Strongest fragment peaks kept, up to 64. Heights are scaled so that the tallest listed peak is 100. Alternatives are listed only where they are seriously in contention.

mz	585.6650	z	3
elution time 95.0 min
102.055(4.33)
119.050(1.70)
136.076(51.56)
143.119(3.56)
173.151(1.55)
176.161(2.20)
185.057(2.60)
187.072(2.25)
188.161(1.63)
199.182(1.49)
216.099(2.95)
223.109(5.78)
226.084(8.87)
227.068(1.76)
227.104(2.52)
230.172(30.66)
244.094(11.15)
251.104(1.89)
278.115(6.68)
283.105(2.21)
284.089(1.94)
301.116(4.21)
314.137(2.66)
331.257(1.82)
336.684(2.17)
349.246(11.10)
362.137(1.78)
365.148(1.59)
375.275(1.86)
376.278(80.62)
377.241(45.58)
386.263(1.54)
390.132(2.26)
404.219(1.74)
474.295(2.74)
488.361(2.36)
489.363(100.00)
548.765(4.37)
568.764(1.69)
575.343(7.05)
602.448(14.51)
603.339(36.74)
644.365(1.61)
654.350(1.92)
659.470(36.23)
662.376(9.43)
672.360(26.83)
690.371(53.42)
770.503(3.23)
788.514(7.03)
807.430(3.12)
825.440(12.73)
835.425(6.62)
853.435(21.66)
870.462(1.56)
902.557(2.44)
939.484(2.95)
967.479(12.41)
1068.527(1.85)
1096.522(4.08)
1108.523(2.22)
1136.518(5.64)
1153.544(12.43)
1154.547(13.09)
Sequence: (tmt)-FPESYNEGLLK(tmt)
Reliability: very high, 99%
Modified residues: a TMT 6/10/11-plex tag on the N-terminus and a TMT 6/10/11-plex tag on K11; Precursor error: +4.3 ppm; Intensity explained: 93%; Source protein: Global transcriptional regulator CodY (codY, B8FRG7); Location: 73-83; Organism: Desulfitobacterium hafniense; Order not fixed by the main ion series: none
Labelled peaks:
y2: 489.363
y1: 376.278
b4: 690.371
immonium Y: 136.076
b1: 377.241
b3: 603.339
y4: 659.470
cleaved tag: 230.172
b4-18: 672.360
b5: 853.435
y3: 602.448
b8 iso1: 1154.547
a5: 825.440
b8: 1153.544
b6: 967.479
int(NE): 244.094
a1: 349.246
a4: 662.376
int(NE-18): 226.084
a3: 575.343
y5: 788.514
int(YN): 278.115
b5-18: 835.425
int(SY-28): 223.109
b8-17: 1136.518
immonium E: 102.055
int(NEG): 301.116
b7: 1096.522
y5-18: 770.503
a6: 939.484
int(NE-28): 216.099
b2: 474.295
int(PES): 314.137
int(PE): 227.104
y6: 902.557
int(EG): 187.072
int(NEG-18): 283.105
int(SY): 251.104
a7: 1068.527
int(SYN): 365.148

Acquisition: Species: Desulfitobacterium hafniense DCB-2. Recorded for this sample: strain: DCB-2; material: cells; extract: OFF-Gel peptide fraction; fraction: 02. The digest was prepared with trypsin. Measured on Orbitrap Fusion Lumos (HCD).